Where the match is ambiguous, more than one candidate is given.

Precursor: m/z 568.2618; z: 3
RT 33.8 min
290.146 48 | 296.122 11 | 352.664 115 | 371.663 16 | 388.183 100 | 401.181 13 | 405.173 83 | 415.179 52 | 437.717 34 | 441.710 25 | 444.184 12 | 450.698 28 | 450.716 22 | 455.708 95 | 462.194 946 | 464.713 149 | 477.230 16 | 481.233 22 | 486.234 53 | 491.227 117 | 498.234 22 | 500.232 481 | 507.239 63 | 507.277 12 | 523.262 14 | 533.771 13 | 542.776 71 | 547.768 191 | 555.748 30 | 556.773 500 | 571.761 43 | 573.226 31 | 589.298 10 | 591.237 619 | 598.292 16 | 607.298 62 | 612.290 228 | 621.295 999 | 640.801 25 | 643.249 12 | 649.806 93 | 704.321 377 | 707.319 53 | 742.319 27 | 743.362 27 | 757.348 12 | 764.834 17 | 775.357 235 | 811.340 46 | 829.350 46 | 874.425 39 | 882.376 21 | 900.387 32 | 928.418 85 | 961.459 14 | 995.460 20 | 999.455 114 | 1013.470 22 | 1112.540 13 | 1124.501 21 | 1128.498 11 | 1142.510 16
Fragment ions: 290.146 = y2 | 405.173 = y3 | 462.194 = y4 | 591.237 = y5 | 296.122 = y5++ | 704.321 = y6 | 352.664 = y6++ | 775.357 = y7 | 388.183 = y7++ | 874.425 = y8 | 437.717 = y8++ | 961.459 = y9 | 481.233 = y9++ | 643.249 = b6 | 742.319 = b7 | 371.663 = b7++ | 829.350 = b8 | 415.179 = b8++ | 928.418 = b9 | 464.713 = b9++ | 999.455 = b10 | 500.232 = b10++ | 1112.540 = b11 | 556.773 = b11++ | 621.295 = b12++ | 649.806 = b13++ | 707.319 = b14++ | 764.834 = b15++ | 444.184 = y4-H2O | 573.226 = y5-H2O | 757.348 = y7-H2O | 811.340 = b8-H2O | 455.708 = b9-H2O++ | 491.227 = b10-H2O++ | 547.768 = b11-H2O++ | 612.290 = b12-H2O++ | 640.801 = b13-H2O++
Assignment: VSHGDM[Oxidation]VSVAIEGDDR
Posterior probability: 0.99
Close rivals: none close
PTMs: oxidation on M6
Formula: C68H111N21O28S
Error: +0.4 ppm
Intensity explained: 90%
Cleavages seen: 10 of 15
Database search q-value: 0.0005
Precursor neutral mass: 1701.764 Da
Order not fixed by the main ion series: V1-M6

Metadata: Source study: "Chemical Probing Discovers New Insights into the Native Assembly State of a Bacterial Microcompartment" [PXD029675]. The sample was sourced from Salmonella enterica subsp. enterica serovar Typhimurium str. LT2. The sample: strain: LT2; treatment: DSSO cross-linker. The digest was prepared with trypsin. Tandem mass spectra were obtained on Orbitrap Fusion Lumos by means of CID fragmentation.